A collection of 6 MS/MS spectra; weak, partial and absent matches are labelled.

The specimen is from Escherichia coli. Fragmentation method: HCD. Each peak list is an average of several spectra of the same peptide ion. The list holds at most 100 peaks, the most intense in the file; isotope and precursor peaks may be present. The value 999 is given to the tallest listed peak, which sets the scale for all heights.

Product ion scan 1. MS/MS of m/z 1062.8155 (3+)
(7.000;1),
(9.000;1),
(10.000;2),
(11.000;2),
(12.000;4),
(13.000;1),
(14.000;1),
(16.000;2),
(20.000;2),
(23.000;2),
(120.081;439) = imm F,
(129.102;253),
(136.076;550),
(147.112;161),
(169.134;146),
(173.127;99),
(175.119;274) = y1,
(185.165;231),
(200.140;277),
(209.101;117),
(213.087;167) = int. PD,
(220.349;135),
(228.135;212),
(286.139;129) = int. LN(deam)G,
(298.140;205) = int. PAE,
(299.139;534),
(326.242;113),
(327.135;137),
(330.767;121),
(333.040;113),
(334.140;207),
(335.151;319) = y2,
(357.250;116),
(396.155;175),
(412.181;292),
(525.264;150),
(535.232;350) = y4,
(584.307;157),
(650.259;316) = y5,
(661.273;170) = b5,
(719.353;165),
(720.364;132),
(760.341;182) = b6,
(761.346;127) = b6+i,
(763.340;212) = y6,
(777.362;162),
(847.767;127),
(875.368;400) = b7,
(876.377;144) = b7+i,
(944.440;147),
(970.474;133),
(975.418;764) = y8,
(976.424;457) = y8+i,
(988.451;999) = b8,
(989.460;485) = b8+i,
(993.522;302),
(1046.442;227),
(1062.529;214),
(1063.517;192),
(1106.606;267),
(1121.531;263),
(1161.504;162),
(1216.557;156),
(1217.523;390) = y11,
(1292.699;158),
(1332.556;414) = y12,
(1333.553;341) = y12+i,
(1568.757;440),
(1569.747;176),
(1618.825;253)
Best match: NFFDHVDIPAEN(deam)IN(deam)LLN(deam)GNAPDIDAEC(cam)R
Posterior probability: 90%
Bonds covered: 12 of 27

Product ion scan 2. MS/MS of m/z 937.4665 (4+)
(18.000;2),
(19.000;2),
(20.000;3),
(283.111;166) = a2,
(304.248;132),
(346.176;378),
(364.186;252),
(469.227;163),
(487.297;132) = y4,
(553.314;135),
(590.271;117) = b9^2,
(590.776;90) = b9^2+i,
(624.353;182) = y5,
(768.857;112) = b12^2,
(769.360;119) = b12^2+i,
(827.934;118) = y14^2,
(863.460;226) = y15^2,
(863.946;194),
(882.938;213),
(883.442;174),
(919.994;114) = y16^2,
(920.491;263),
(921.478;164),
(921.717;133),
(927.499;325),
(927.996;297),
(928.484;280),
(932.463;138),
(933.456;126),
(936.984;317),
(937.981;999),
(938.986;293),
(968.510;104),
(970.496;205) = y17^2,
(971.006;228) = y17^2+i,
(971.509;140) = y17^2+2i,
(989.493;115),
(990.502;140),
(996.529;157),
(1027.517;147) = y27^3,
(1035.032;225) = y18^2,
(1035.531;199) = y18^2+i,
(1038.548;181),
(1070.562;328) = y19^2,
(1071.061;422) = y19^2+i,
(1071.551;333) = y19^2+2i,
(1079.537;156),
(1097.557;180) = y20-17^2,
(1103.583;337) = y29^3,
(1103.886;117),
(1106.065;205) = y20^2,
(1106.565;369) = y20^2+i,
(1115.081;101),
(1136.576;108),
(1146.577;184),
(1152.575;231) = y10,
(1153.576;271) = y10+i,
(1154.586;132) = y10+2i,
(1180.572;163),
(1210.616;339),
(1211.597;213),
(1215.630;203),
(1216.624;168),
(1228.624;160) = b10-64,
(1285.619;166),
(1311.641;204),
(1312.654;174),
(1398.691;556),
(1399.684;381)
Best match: M(ox)YQDLIRNELN(deam)EAAETLANFLKDDANIHAIQR
Posterior probability: 60%
Other contenders: M(ox)YQDLIRN(deam)ELNEAAETLANFLKDDANIHAIQR (prob. 30%)
The site of the modification is ambiguous.

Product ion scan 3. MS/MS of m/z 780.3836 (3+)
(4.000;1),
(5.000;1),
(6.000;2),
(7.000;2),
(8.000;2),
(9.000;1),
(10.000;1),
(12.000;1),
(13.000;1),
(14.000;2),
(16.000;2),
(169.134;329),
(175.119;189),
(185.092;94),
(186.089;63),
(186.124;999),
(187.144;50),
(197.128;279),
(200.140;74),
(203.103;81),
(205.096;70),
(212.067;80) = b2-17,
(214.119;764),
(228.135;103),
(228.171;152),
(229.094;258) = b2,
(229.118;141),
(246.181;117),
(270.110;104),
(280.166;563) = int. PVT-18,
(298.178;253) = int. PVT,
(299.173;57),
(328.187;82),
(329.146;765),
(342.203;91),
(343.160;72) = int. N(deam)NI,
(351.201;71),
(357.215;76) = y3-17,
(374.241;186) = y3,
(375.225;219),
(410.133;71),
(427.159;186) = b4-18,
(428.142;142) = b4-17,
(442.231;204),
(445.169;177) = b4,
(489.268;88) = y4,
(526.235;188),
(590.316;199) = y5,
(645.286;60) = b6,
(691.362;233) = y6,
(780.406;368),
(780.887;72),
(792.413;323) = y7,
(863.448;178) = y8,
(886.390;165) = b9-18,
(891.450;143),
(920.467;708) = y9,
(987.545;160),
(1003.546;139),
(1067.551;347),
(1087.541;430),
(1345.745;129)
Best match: NNDTVTTSAPVTAFGATTTN(deam)NIK
Posterior probability: 85%
Other contenders: NNDTVTTSAPVTAFGATTTNN(deam)IK (prob. 15%)
The site of the modification is ambiguous.
Bonds covered: 10 of 22

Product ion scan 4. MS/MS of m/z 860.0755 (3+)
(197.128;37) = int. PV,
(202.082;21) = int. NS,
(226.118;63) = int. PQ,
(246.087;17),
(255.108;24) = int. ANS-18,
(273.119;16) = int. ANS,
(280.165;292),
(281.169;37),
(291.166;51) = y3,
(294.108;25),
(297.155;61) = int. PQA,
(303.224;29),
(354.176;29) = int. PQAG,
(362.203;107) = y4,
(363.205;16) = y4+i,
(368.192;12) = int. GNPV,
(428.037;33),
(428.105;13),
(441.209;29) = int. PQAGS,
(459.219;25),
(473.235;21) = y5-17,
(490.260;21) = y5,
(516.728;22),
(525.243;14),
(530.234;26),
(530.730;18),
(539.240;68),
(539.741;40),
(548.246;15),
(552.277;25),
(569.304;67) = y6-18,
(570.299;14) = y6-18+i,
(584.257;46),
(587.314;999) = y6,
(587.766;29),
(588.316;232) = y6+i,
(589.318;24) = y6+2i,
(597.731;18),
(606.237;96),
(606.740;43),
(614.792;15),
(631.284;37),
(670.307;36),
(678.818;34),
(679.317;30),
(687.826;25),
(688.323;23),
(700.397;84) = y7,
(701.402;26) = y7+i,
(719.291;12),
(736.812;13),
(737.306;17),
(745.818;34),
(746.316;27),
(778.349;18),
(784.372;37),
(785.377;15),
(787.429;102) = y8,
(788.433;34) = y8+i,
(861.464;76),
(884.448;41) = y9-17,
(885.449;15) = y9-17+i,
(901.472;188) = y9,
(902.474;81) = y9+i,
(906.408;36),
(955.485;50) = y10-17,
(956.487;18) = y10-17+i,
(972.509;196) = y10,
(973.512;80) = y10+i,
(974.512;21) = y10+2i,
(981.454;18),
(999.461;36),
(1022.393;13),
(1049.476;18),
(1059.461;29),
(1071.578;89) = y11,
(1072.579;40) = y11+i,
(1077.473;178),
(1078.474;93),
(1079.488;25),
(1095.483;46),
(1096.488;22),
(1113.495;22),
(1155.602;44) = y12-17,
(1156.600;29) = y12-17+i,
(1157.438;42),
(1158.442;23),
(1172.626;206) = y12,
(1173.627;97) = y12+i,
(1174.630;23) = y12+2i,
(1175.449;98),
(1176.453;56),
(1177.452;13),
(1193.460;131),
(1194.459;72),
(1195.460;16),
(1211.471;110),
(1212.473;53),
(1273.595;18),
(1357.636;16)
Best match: MSQTVH(ph)FQGNPVTVANSIPQAGSK
Posterior probability: 90%
Bonds covered: 10 of 23

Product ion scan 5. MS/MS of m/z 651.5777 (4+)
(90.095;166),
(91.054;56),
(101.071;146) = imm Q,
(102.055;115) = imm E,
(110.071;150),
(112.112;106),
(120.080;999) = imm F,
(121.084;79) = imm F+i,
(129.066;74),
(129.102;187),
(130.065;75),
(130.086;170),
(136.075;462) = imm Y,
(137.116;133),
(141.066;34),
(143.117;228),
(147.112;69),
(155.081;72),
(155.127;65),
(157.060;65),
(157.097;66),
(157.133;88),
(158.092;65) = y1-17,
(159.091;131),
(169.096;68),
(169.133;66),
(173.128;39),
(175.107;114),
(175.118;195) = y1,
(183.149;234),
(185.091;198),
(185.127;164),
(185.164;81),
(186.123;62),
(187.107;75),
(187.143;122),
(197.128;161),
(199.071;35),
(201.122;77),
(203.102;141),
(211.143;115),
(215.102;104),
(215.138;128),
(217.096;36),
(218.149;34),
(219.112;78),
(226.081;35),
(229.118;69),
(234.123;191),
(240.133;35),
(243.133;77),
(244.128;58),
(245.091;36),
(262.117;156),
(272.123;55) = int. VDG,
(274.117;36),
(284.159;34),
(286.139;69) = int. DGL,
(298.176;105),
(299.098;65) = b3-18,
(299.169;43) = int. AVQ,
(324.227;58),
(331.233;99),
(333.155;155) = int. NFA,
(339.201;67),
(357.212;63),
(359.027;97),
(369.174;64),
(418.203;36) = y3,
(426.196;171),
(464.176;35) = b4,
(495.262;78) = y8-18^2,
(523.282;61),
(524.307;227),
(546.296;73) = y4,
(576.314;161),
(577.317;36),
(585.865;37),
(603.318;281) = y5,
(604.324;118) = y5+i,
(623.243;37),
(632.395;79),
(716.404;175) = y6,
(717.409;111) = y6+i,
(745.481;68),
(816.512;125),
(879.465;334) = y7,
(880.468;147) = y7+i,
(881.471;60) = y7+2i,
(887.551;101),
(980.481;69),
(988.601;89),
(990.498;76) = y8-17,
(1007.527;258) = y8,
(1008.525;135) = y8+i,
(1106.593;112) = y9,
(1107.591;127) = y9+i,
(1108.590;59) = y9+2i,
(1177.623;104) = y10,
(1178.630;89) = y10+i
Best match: N(deam)SNFFGLVDGLNFAVQYLGKNER
Posterior probability: 60%
Other contenders: NSN(deam)FFGLVDGLNFAVQYLGKNER (prob. 35%)
The site of the modification is ambiguous.

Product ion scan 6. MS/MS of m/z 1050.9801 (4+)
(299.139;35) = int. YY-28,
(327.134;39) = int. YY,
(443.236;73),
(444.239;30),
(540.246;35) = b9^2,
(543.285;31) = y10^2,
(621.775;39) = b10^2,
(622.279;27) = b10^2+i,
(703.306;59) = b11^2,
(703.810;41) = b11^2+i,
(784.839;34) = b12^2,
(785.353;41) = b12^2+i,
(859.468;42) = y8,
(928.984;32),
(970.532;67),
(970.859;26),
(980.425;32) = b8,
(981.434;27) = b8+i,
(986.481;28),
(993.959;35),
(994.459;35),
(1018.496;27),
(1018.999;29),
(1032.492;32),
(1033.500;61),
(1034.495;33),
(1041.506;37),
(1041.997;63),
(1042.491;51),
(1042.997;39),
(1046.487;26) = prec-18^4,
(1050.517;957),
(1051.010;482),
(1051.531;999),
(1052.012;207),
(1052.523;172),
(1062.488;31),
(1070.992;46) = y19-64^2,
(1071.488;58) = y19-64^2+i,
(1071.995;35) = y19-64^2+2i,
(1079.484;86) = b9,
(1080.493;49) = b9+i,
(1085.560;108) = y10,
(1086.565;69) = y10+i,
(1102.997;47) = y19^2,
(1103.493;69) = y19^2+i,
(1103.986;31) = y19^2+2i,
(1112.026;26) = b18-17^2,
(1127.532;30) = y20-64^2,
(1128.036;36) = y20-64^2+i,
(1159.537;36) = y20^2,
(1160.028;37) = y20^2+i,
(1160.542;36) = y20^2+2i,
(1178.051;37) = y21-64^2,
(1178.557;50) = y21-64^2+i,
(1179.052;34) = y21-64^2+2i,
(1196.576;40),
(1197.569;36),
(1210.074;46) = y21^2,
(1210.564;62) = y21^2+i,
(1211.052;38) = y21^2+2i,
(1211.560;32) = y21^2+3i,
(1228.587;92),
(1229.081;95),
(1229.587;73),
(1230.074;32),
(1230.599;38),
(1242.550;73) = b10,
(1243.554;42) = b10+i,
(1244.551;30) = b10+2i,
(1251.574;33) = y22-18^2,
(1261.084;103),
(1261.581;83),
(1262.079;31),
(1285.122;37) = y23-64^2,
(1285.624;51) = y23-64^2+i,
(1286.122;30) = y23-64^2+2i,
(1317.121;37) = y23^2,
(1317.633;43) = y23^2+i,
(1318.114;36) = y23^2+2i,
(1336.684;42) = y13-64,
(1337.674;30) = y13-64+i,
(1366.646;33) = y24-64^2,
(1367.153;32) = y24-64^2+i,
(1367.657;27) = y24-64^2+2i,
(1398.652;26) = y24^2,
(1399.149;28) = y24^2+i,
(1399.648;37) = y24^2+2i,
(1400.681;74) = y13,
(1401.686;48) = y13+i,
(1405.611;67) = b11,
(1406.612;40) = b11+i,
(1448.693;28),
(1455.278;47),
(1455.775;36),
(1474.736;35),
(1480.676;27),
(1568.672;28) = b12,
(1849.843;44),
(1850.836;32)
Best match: MYGEKQENVYYYITTLNENYHM(ox)PAM(ox)PEGAEEGIRK
Posterior probability: 99%
Bonds covered: 11 of 34